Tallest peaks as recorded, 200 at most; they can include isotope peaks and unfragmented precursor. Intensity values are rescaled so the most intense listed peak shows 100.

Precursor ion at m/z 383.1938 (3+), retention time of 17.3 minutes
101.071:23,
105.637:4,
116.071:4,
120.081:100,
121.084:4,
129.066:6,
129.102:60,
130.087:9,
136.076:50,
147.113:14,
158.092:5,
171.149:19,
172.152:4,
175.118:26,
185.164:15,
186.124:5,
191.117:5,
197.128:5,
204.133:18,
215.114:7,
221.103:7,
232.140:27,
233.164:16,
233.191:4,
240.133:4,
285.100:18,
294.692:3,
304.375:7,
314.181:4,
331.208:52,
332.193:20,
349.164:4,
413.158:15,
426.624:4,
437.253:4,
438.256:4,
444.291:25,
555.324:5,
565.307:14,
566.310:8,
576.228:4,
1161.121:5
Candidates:
1. M[Oxidation]HQYQIVGR - 0.99
Calculated monoisotopic mass: 1146.5604 Da | Explained intensity: 42% | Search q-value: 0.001
Peak assignments: 101.071 is Imm-Q | 136.076 is Imm-Y | 158.092 is y1-NH3+ | 175.118 is y1+ | 215.114 is y2-NH3+ | 221.103 is b2-CH4SO+ | 232.140 is y2+ | 285.100 is b2+ | 314.181 is y3-NH3+ | 331.208 is y3+ | 413.158 is b3+ | 444.291 is y4+ | 555.324 is y5-NH3+

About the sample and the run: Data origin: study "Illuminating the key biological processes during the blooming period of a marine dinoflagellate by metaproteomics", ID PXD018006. The sample was obtained from Prorocentrum donghaiense. The protease used was trypsin. Precursors were fragmented using HCD; instrument: Q Exactive HF.